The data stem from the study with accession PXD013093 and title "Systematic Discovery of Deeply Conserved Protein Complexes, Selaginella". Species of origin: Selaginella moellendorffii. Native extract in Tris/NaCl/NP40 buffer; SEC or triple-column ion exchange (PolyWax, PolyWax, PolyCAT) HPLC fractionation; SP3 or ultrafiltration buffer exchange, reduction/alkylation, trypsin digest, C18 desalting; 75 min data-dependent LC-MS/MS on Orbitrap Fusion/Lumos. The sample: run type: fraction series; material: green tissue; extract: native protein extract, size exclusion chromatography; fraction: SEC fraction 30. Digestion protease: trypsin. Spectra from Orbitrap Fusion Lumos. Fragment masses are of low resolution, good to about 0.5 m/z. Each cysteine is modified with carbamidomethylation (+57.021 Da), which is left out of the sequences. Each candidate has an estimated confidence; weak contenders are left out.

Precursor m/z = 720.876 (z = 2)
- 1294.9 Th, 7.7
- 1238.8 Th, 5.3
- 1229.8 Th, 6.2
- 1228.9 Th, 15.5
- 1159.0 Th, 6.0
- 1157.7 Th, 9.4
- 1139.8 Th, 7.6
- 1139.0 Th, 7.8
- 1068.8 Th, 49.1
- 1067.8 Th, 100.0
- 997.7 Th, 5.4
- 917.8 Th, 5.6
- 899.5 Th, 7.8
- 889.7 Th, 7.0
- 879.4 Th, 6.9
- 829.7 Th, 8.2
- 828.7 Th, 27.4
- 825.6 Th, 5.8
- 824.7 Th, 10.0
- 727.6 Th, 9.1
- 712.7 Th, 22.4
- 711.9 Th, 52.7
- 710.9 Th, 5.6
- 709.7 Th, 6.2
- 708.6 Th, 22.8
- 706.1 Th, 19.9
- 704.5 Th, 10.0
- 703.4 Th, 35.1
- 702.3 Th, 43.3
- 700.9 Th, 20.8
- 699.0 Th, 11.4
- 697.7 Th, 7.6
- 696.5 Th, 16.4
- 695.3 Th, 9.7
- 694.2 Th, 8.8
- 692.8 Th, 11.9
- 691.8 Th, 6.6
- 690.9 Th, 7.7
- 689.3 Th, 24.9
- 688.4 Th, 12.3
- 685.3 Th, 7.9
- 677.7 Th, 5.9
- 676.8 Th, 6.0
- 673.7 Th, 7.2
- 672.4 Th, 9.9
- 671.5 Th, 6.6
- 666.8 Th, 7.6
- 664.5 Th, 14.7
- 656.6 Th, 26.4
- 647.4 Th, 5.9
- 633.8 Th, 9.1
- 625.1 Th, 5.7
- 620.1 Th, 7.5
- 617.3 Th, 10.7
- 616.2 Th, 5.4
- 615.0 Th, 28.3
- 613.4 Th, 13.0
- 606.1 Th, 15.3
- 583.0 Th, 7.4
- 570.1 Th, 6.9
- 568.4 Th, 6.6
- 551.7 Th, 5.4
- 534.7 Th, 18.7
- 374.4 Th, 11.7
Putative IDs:
- SSQAPAATPNQLQK [very strong]
Modified residues: none; Molecular formula: C60H101N19O22; Monoisotopic mass: 1439.7369 Da; Cleavages seen: 5 of 13; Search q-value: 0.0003; Neutral mass: 1439.737 Da; Residues the ladder does not order: S1-Q3, P5-A7, P9-Q13
Fragment ions:
- 1294.9 Th, 7.7 [b13+]
- 1238.8 Th, 5.3 [unassigned]
- 1229.8 Th, 6.2 [unassigned]
- 1228.9 Th, 15.5 [unassigned]
- 1159.0 Th, 6.0 [unassigned]
- 1157.7 Th, 9.4 [unassigned]
- 1139.8 Th, 7.6 [unassigned]
- 1139.0 Th, 7.8 [unassigned]
- 1068.8 Th, 49.1 [y10+ isotope]
- 1067.8 Th, 100.0 [y10+]
- 997.7 Th, 5.4 [unassigned]
- 917.8 Th, 5.6 [unassigned]
- 899.5 Th, 7.8 [unassigned]
- 889.7 Th, 7.0 [unassigned]
- 879.4 Th, 6.9 [unassigned]
- 829.7 Th, 8.2 [y7+ isotope]
- 828.7 Th, 27.4 [y7+]
- 825.6 Th, 5.8 [unassigned]
- 824.7 Th, 10.0 [unassigned]
- 727.6 Th, 9.1 [y6+]
- 712.7 Th, 22.4 [unassigned]
- 711.9 Th, 52.7 [precursor-H2O++]
- 710.9 Th, 5.6 [unassigned]
- 709.7 Th, 6.2 [unassigned]
- 708.6 Th, 22.8 [unassigned]
- 706.1 Th, 19.9 [unassigned]
- 704.5 Th, 10.0 [unassigned]
- 703.4 Th, 35.1 [unassigned]
- 702.3 Th, 43.3 [unassigned]
- 700.9 Th, 20.8 [unassigned]
- 699.0 Th, 11.4 [unassigned]
- 697.7 Th, 7.6 [b8-H2O+ isotope]
- 696.5 Th, 16.4 [b8-H2O+]
- 695.3 Th, 9.7 [unassigned]
- 694.2 Th, 8.8 [unassigned]
- 692.8 Th, 11.9 [unassigned]
- 691.8 Th, 6.6 [unassigned]
- 690.9 Th, 7.7 [unassigned]
- 689.3 Th, 24.9 [unassigned]
- 688.4 Th, 12.3 [unassigned]
- 685.3 Th, 7.9 [unassigned]
- 677.7 Th, 5.9 [unassigned]
- 676.8 Th, 6.0 [unassigned]
- 673.7 Th, 7.2 [unassigned]
- 672.4 Th, 9.9 [unassigned]
- 671.5 Th, 6.6 [unassigned]
- 666.8 Th, 7.6 [unassigned]
- 664.5 Th, 14.7 [unassigned]
- 656.6 Th, 26.4 [unassigned]
- 647.4 Th, 5.9 [unassigned]
- 633.8 Th, 9.1 [unassigned]
- 625.1 Th, 5.7 [unassigned]
- 620.1 Th, 7.5 [unassigned]
- 617.3 Th, 10.7 [unassigned]
- 616.2 Th, 5.4 [unassigned]
- 615.0 Th, 28.3 [unassigned]
- 613.4 Th, 13.0 [b7+]
- 606.1 Th, 15.3 [unassigned]
- 583.0 Th, 7.4 [unassigned]
- 570.1 Th, 6.9 [y11++]
- 568.4 Th, 6.6 [unassigned]
- 551.7 Th, 5.4 [unassigned]
- 534.7 Th, 18.7 [y10++]
- 374.4 Th, 11.7 [b4+]